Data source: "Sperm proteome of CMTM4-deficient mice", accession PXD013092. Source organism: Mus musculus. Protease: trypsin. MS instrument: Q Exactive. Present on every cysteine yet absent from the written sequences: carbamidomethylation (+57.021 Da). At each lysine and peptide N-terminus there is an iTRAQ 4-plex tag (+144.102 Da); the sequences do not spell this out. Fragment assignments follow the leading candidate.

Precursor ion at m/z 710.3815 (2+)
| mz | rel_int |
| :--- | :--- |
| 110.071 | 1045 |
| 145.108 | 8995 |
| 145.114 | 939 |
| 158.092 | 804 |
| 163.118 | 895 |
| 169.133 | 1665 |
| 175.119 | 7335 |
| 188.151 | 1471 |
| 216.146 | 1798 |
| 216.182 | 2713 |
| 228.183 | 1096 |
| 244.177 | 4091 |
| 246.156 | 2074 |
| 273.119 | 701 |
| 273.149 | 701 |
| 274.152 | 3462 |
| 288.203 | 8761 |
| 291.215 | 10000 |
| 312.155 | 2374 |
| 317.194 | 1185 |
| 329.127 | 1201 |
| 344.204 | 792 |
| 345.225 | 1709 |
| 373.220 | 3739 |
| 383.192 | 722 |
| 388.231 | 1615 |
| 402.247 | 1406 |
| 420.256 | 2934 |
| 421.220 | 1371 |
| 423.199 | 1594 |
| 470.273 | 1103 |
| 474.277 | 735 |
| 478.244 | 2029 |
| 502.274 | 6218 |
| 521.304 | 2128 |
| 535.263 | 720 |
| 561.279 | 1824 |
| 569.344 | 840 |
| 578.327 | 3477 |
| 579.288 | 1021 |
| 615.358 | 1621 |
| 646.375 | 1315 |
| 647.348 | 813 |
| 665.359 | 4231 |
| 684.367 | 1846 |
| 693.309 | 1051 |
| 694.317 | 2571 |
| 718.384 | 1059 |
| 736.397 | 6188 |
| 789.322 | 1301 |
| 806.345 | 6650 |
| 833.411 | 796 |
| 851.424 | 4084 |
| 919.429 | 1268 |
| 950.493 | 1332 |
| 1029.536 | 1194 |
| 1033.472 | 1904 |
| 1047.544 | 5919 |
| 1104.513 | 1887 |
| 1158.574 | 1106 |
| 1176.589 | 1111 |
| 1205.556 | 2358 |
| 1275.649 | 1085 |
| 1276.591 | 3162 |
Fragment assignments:
291.22	y1 +K
420.26	y2 +E
521.30	y3 +T
578.33	y4 +G
665.36	y5 +S
736.40	y6 +A
851.42	y7 +D
950.49	y8 +V
1047.54	y9 +P
1176.59	y10 +E
244.18	b1 +V
373.22	b2 +E
470.27	b3 +P
569.34	b4 +V
684.37	b5 +D
402.25	y2-H2O
647.35	y5-H2O
718.38	y6-H2O
833.41	y7-H2O
1029.54	y9-H2O
1158.57	y10-H2O
216.18	a1
345.23	a2
312.16	int PVD
383.19	int PVDA
145.11	intact tag
Best candidate: VEPVDASGTEK, probability 99%
Calculated mass: 1418.7497 Da | Matched intensity: 49% | Backbone bonds with an ion: 10 of 10 | From protein: 4-trimethylaminobutyraldehyde dehydrogenase (Aldh9a1, Q9JLJ2) | Protein's organism: Mus musculus